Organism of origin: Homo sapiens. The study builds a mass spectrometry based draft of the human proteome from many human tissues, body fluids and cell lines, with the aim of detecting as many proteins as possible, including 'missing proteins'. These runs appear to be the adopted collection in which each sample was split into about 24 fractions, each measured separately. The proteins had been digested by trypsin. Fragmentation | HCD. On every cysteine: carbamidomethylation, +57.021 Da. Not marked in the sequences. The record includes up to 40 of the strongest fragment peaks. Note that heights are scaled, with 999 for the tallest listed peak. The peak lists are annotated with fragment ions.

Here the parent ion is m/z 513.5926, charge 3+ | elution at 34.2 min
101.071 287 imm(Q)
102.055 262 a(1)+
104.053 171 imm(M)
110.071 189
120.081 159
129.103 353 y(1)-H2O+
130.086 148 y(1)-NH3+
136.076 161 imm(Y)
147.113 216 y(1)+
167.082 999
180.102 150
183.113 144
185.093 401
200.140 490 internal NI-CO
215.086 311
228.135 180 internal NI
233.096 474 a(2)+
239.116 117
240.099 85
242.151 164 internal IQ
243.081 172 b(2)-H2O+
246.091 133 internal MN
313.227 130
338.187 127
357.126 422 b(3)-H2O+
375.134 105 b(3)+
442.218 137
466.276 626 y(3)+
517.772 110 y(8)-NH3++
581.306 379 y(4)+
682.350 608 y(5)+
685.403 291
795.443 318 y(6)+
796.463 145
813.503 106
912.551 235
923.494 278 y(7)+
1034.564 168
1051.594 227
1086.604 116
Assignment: EMNIQQLTN[Deamidated]YRK (confidence 99%)
Monoisotopic mass: 1537.7559 Da | Precursor error: +0.1 ppm | Protein: Calretinin (CALB2, P22676) | Neutral mass: 1537.756 Da | Order not shown by the fragments: E1-N3, I4-Q5, Y10-R11